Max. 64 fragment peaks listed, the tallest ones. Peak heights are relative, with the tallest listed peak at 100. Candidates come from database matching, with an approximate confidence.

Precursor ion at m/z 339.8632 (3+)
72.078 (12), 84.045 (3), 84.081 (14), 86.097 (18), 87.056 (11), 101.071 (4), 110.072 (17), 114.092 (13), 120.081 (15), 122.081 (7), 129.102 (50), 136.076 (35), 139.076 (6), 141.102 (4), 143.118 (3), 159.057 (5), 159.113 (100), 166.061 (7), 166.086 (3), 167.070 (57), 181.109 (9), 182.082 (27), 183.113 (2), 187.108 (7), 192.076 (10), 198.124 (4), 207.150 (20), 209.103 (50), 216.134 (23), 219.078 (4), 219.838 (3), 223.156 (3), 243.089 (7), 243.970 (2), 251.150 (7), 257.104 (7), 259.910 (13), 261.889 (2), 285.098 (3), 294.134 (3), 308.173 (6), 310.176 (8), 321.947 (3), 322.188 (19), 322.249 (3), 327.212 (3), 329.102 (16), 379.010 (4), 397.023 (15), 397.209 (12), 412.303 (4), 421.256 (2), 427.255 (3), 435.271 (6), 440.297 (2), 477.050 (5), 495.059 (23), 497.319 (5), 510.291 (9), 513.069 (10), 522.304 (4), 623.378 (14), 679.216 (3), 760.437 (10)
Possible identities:
1) SVAHLLSKY - 0.99
Modified residues: none
Precursor mass error: +2.2 ppm
Taxon: Homo sapiens
Precursor neutral mass: 1016.568 Da
Order not fixed by the main ion series: S1-V2
Explained peaks: 159.113 [a2], 136.076 [Imm-Y], 182.082 [y1], 322.188 [int(AHL)], 86.097 [Imm-L/I], 110.072 [Imm-H], 84.081 [Imm-K-17], 623.378 [y5], 397.209 [y3], 760.437 [y6], 510.291 [y4], 310.176 [y2], 187.108 [b2], 308.173 [int(VAH)], 435.271 [int(AHLL)], 421.256 [int(VAHL)]

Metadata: Sample source (organism): Homo sapiens. Sample conditions: extract: MHC class I immunoprecipitated peptides. Enzyme field: none; sample not digested. Instrument of acquisition: orbitrap.